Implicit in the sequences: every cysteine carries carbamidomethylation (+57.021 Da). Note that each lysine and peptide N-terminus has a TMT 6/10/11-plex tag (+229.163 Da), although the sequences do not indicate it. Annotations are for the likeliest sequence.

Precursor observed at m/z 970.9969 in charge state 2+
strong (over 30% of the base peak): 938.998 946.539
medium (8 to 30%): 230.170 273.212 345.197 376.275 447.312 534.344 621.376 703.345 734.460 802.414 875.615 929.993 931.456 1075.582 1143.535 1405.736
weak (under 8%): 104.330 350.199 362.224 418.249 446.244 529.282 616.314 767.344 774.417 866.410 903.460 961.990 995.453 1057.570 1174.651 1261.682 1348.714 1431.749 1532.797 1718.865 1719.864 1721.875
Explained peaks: y1 376.28 | y2 447.31 | y3 534.34 | y4 621.38 | y5 734.46 | y7 946.54 | y8 1075.58 | y9 1174.65 | y10 1261.68 | y11 1348.71 | b1 345.20 | b2 446.24 | b5 767.34 | b6 866.41 | b7 995.45 | y8-H2O 1057.57 | y12-CH4SO 1431.75 | y13-CH4SO 1532.80 | b3-CH4SO 529.28 | b4-CH4SO 616.31 | b5-CH4SO 703.35 | b6-CH4SO 802.41 | b7-CH4SO 931.46 | b9-CH4SO 1143.54 | a2 418.25 | parent-CH4SO 2+ 939.00 | parent-H2O 2+ 961.99 | tag ion 230.17
Peptide: DTM[Oxidation]SSVEPDISSAK
Certainty: 0.99
Modified residues: oxidation on M3; Formula: C75[13C]8H139N17[15N]2O31S; Theoretical neutral mass: 1939.9814 Da; Precursor error: -1.1 ppm; Intensity explained: 82%; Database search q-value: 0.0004; Source protein: Microtubule-associated protein 4 (Map4, Q5M7W5); Residues: 320-333; Protein's organism: Rattus norvegicus; Observed mass: 1939.979 Da; Residues whose order the peaks leave open: P8-D9

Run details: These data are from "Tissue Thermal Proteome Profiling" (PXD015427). Biological source: Rattus norvegicus. The digest was prepared with trypsin. The measurements used Q Exactive as the mass spectrometer and HCD for fragmentation.